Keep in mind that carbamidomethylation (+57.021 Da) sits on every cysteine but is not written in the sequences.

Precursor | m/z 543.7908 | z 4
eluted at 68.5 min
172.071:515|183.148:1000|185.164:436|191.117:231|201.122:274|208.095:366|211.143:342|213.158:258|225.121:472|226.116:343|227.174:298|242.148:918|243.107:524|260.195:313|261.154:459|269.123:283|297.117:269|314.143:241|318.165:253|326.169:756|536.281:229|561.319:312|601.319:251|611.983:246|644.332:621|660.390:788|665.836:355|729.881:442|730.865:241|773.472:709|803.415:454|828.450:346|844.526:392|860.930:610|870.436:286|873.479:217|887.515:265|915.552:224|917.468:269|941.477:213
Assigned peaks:
261.154	y2 +NK
601.319	y11^2
665.836	y12^2 +E
729.881	y13^2 +K
803.415	y14^2 +F
860.930	y15^2 +D
917.468	y16^2 +L
611.983	y16^3
644.332	y17^3 +P
242.148	b2 +LQ
225.121	b2-NH3
326.169	int. PLD
Best hit: LQPLDFKENAEQSRAAINK [99%]
Matched intensity: 37%
Bond coverage: 8 of 18
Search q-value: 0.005
Observed mass: 2171.134 Da

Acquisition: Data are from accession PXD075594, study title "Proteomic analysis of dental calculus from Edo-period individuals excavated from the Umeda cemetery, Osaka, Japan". Enzyme: trypsin. Precursors were fragmented using HCD; instrument: Q Exactive Plus.